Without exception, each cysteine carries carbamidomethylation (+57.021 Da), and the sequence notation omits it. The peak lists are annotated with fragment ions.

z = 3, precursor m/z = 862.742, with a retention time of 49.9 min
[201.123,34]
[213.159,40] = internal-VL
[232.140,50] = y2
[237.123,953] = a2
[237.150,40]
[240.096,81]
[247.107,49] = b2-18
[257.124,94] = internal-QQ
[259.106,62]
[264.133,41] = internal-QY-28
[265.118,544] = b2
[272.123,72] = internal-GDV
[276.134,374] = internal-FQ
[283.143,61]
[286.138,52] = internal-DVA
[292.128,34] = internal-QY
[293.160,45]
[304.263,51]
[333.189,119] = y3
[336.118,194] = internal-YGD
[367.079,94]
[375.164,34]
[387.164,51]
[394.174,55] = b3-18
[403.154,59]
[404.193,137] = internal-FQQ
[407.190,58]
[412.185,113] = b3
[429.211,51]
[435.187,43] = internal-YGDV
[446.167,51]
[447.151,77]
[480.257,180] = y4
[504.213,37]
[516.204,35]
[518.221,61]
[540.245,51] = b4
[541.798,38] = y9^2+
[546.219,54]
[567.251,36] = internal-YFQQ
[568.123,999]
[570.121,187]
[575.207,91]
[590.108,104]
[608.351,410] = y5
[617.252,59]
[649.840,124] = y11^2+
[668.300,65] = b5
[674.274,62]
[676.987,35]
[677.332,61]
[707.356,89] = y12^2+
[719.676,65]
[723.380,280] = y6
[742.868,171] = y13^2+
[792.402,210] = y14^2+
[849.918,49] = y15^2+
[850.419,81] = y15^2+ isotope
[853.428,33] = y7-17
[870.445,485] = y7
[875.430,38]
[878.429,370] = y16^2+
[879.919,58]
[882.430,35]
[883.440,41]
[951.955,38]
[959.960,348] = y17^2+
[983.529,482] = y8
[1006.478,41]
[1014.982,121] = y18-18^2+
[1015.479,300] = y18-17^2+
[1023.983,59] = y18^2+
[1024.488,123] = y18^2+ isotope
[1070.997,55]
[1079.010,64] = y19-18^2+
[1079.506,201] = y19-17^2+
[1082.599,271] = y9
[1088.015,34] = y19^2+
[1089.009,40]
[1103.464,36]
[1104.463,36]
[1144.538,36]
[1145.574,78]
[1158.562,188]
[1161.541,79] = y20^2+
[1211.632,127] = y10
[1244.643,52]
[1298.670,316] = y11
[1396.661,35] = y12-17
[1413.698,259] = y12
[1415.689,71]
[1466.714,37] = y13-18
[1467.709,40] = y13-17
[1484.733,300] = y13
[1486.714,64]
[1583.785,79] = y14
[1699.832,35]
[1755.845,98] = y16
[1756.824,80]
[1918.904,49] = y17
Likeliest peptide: TYFQQYGDVADSEVLFDKFTGR
Certainty: 99%
Elemental formula: C118H168N28O38
Calculated monoisotopic mass: 2585.2074 Da
Explained intensity: 71%
Protein: RNA recognition motif-containing protein (TGGT1_264610, A0A125YIU3)
Location: 141-162
Precursor neutral mass: 2585.204 Da
Residues whose order the peaks leave open: T1-Y2, G21-R22

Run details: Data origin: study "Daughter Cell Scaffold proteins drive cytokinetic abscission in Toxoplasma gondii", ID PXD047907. This one is from Toxoplasma gondii GT1. The study characterises Daughter Cell Scaffold proteins (DCS1, DCS2, PP2A-B2/DCS3) needed for cytokinetic abscission in Toxoplasma gondii tachyzoites. HA-tagged auxin-degradable strains and the parental Tir1 strain were used in anti-HA co-immunoprecipitations, with input and bound fractions analysed by mass spectrometry to find interacting partners. Tachyzoite lysates immunoprecipitated with anti-HA (Protein A beads); inputs urea/trypsin digested, IPs digested with iST kit (Trypsin/LysC); nanoLC C18 90 min gradient on Q Exactive HF, DDA top20 HCD. Sample details: material: tachyzoites. The proteins were cleaved with trypsin.